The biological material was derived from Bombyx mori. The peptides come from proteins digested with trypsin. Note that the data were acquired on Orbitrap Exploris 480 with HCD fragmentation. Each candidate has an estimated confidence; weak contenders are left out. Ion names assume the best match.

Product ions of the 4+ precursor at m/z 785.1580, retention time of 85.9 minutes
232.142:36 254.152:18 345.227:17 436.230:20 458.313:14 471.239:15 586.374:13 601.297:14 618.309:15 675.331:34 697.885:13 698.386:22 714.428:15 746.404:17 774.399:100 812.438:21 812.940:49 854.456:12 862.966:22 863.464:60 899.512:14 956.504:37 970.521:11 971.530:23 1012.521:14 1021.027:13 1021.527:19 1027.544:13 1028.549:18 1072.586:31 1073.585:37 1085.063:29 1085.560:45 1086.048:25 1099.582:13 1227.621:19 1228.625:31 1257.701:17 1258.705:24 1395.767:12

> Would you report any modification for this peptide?
Yes, it carries carbamidomethylation on K19.

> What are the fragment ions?
mz,ion
232.142,y2
345.227,y3
458.313,y4
586.374,y5
714.428,y6
971.530,y8
1072.586,y9
1257.701,y10
697.885,y11(2+)
812.438,y14(2+)
862.966,y15(2+)
471.239,b4
618.309,b5
675.331,b6
774.399,b7
436.230,b8(2+)
970.521,b9
1027.544,b10
1227.621,b12
854.456,y15-NH3(2+)
746.404,a7
254.152,int GVP
1073.585,y9 M+1
1258.705,y10 M+1

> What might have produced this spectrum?
VAYHFGVPVGAEWTGTAHK[Carbamidomethyl]TQEQQLIGR - high, 85%

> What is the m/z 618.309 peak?
The annotation at m/z 618.309 is b5, which stands for the first 5 residues (VAYHF), charge 1+.

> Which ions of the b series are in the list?
b4, b5, b6, b7, b8, b9, b10 and b12.

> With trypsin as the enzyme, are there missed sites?
Count: 0.

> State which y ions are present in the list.
y2, y3, y4, y5, y6, y8, y9, y10, y11, y14 and y15.